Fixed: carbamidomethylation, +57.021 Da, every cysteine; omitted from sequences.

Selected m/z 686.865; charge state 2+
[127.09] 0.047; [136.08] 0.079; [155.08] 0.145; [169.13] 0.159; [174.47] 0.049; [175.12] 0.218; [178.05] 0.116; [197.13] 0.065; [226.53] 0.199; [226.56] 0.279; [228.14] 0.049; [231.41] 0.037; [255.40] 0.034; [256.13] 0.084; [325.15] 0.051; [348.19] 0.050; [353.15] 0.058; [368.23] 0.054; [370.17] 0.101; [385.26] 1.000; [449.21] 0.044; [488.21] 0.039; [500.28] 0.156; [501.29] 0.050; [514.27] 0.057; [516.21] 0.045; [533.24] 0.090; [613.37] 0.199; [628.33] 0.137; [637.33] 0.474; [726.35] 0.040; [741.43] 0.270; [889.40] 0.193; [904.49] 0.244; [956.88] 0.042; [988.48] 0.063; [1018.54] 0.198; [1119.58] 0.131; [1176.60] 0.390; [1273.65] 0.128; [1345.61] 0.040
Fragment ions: y1 +R = 175.12 | y3 +PI = 385.26 | y4 +D = 500.28 | y5 +L = 613.37 | y6 +Q = 741.43 | y7 +Y = 904.49 | y8 +N = 1018.54 | y9 +T = 1119.58 | y10 +G = 1176.60 | y11 +P = 1273.65 | y11++ = 637.33 | b2 +VP = 197.13 | b9 = 988.48 | y3-NH3 = 368.23 | y11-H2O++ = 628.33 | a2 = 169.13 | int PG-CO = 127.09 | int PG = 155.08 | int PGT = 256.13 | int PGTN = 370.17 | int PGTNY = 533.24 | imm. Y = 136.08
Proposed sequence: VPGTNYQLDPIR, probability 0.99
Calculated mass: 1371.7147 Da; Explained intensity: 75%; Bonds covered: 10 of 11; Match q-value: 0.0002; Order not shown by the fragments: P10-I11

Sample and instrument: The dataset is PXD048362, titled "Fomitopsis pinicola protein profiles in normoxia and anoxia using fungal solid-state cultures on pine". Origin (species): Fomitopsis pinicola. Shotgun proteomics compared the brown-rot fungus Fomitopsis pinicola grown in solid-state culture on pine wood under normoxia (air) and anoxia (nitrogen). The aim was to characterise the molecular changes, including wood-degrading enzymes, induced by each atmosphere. The sample was digested using trypsin. Tandem mass spectra were obtained on Orbitrap Exploris 480.